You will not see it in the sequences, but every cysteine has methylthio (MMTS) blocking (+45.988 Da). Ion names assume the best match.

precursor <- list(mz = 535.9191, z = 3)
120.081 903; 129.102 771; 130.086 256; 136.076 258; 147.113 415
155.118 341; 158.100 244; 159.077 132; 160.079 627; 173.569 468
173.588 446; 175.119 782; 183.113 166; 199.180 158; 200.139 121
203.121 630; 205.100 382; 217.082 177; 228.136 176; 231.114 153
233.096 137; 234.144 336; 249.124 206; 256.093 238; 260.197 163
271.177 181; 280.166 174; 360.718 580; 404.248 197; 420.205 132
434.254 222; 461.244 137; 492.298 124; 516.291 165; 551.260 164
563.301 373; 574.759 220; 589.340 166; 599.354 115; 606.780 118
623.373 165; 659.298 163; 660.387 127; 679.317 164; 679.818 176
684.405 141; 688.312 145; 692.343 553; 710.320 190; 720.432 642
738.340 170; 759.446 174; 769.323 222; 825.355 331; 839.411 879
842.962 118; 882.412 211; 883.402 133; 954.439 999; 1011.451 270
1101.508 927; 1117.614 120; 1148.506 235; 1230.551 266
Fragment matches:
mz,ion
147.113,y1+
234.144,y2+
404.248,y4+
769.323,y7+
882.412,y8+
1011.451,y9+
1148.506,y10+
574.759,y10++
688.312,y12++
231.114,b2+
129.102,y1-H2O+
130.086,y1-NH3+
1230.551,y11-NH3+
679.317,y12-H2O++
679.818,y12-NH3++
203.121,a2+
Top hit: MVQVHELSCEGISK
Match confidence: 99%
Elemental formula: C66H112N18O22S3; Monoisotopic mass: 1604.7361 Da; Precursor error: -0.4 ppm; Matched intensity: 24%; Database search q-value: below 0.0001; Measured neutral mass: 1604.735 Da
Another precursor seems to contribute: MTGSEFDFEEMKR/3 at m/z 536.23, with y1+ 175.119, b2+ 233.096, y3+ 434.254, y5+ 692.343, y6+ 839.411, y7+ 954.439, y8+ 1101.508

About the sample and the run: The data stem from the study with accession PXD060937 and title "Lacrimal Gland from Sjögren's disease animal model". The biological material was derived from Mus musculus. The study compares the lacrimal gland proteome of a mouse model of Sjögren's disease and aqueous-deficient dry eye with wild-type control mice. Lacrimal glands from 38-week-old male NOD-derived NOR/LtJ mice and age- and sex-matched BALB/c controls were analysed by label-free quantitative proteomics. Proteolysis was carried out with trypsin. Fragmentation by HCD; spectra measured on Orbitrap Fusion ETD.